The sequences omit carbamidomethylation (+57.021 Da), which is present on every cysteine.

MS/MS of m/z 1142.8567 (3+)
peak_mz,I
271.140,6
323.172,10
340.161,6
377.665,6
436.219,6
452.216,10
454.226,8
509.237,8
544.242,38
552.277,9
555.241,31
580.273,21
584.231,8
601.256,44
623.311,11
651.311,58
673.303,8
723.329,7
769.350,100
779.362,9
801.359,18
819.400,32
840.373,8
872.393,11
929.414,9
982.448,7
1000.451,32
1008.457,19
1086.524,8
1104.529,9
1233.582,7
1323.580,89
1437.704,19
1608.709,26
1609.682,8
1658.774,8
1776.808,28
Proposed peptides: {"AAMAAQEGAAGAPPQEGAAPAPSTPPSSGEPAGPGQNE": 0.90}
Modified residues: none
Calculated monoisotopic mass: 3425.5430 Da
Precursor mass error: +1.5 ppm
Share of listed intensity explained: 69%
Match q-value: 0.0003
Protein match: General stress protein GsiB (MXAN_3850, Q1D5P1)
Position in protein: 116-153
Taxon: Myxococcus xanthus
Neutral mass: 3425.548 Da
Residues the ladder does not order: A1-E7, G8-A9, P13-A19, P20-A21, P22-T24, P25-E30, P31-A32, P34-E38
Peak labels: y5 = 544.24, y6 = 601.26, y8 = 769.35, y14 = 1323.58, y17 = 1608.71, y19 = 1776.81, b7 = 673.30, b9 = 801.36, b10 = 872.39, b11 = 929.41, b12 = 1000.45, y6-NH3 = 584.23, b12-H2O = 982.45, internal AAQ = 271.14, internal PPQ = 323.17, internal GPGQ = 340.16, internal PPQE = 452.22, internal PPQEG = 509.24, internal PPSSGE = 555.24, internal PPQEGA = 580.27

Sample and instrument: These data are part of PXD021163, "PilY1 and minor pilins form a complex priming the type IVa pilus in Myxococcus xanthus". Biological source: Myxococcus xanthus DK 1622. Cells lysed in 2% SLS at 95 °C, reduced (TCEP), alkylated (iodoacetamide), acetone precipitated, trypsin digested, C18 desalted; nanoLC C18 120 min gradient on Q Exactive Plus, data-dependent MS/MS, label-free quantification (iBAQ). Recorded for this sample: strain: DK1622 derivative. The proteins were cleaved with trypsin.